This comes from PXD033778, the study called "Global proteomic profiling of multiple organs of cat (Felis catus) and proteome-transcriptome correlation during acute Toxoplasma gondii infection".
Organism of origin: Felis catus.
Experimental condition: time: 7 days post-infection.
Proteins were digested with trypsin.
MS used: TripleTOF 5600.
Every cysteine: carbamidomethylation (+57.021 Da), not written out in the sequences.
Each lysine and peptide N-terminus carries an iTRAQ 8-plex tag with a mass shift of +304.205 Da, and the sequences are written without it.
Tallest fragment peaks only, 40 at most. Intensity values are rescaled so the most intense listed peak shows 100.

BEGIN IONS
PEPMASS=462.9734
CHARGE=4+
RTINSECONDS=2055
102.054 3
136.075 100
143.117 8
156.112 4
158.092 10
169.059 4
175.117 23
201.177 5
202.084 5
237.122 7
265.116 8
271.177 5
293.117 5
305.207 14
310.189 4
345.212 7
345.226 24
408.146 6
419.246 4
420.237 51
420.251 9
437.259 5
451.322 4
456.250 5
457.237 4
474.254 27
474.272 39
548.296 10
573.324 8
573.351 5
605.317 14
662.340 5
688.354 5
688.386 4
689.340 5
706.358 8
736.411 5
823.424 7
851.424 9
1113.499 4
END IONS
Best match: DQGTYEDYVEGLR
Match confidence: 99%
Also possible: nothing close
Modified residues: only the fixed ones
Chemical formula: C73[13C]7H121N20[15N]O29
Taxon: Felis catus
Stretches of unproven order: Y5-E6, G11-L12
Peaks accounted for: {"imm(E)": 102.05, "imm(Y)": 136.08, "y1-NH3": 158.09, "y1": 175.12, "TY-CO internal": 237.12, "TY internal": 265.12, "y2-NH3": 271.18, "y3": 345.23, "b1": 420.24, "y4-H2O": 456.25, "y4-NH3": 457.24, "y4": 474.27, "b2": 548.30, "y5": 573.32, "b3": 605.32, "b4-H2O": 688.35, "b4-NH3": 689.34, "b4": 706.36, "y6": 736.41, "y7": 851.42, "b7": 1113.50}